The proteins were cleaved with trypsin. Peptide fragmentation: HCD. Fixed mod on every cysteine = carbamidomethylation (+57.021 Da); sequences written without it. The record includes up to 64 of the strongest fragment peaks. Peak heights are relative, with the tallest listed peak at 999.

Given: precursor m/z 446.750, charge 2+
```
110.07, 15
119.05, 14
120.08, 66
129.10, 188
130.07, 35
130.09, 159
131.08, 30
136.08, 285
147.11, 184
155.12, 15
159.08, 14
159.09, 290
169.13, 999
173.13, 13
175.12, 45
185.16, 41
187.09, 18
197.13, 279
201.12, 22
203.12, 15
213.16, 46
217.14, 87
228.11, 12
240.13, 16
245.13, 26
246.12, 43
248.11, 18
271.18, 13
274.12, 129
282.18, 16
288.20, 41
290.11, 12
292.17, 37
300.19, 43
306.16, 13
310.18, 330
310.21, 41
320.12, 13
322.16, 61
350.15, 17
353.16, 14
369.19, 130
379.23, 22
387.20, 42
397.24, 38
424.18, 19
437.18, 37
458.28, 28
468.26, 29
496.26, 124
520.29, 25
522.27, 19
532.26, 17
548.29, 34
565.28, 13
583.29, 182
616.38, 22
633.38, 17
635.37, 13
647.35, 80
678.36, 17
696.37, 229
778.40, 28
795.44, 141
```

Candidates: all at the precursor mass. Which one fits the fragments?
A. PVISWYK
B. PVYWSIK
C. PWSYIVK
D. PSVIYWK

Best fit: A

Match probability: 99%
Matched peaks:
  147.11 y1
  310.18 y2
  496.26 y3
  583.29 y4
  696.37 y5
  795.44 y6
  197.13 b2
  310.21 b3
  397.24 b4
  129.10 y1-H2O
  130.09 y1-NH3
  292.17 y2-H2O
  565.28 y4-H2O
  678.36 y5-H2O
  379.23 b4-H2O
  169.13 a2
  173.13 internal IS-CO
  185.16 internal VI-CO
  201.12 internal IS
  213.16 internal VI
  246.12 internal SW-CO
  274.12 internal SW
  282.18 internal VIS-H2O
  300.19 internal VIS
  322.16 internal WY-CO
  350.15 internal WY
  369.19 internal ISW-H2O
  387.20 internal ISW
  437.18 internal SWY
  136.08 imm Y
  159.09 imm W